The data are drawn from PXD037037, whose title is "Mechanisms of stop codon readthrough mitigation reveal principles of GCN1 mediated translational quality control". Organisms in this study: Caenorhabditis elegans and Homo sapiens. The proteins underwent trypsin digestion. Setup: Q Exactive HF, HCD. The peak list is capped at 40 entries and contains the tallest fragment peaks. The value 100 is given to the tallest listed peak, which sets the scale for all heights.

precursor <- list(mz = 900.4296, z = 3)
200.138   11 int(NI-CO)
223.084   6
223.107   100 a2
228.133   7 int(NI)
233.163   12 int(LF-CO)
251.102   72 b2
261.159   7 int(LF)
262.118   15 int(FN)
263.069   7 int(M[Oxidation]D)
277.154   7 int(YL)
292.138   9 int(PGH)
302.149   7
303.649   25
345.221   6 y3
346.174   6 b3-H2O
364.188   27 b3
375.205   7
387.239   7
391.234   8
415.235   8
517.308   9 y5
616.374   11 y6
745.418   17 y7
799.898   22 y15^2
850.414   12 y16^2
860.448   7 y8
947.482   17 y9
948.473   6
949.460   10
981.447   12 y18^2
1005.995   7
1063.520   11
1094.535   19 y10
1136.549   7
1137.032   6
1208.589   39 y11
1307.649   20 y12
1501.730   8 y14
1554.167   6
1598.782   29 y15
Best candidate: SYLFNIM[Oxidation]DTPGHVNFSDEVTAGLR (0.99)
Modified residues: oxidation on M7
Molecular formula: C119H179N31O39S
Bond coverage: 15 of 23
Source protein: 116 kDa U5 small nuclear ribonucleoprotein component (EFTUD2, Q15029)
Location: 197-220